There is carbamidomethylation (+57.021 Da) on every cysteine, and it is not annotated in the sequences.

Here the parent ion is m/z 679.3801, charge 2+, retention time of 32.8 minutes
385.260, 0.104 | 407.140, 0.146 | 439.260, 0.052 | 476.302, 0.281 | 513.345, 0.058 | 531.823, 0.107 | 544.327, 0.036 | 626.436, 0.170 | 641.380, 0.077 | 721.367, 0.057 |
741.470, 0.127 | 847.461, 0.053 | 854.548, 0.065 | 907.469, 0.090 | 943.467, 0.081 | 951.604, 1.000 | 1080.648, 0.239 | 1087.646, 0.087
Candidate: NYEPLDLKPLR
Match confidence: secure, 99%
Competing matches: none
Modifications: none
Calculated monoisotopic mass: 1356.7402 Da
Precursor error: +4.0 ppm
Backbone bonds with an ion: 7 of 10
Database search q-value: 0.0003
Precursor neutral mass: 1356.746 Da
Residues whose order the peaks leave open: N1-Y2, P9-R11
Assigned peaks: y3 (385.26), int. PLDL (439.26), y8++ (476.30), y4 (513.35), y9-H2O++ (531.82), y5 (626.44), y6 (741.47), y7 (854.55), y8 (951.60), y9 (1080.65)

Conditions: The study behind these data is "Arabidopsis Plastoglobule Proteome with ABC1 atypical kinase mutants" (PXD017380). Sample origin: Arabidopsis thaliana. Sample details: strain: Col-0; time: 2.5 weeks growth; medium: soil, 16 hour photoperiod. Proteolytic enzyme: trypsin. Source instrument: Q Exactive.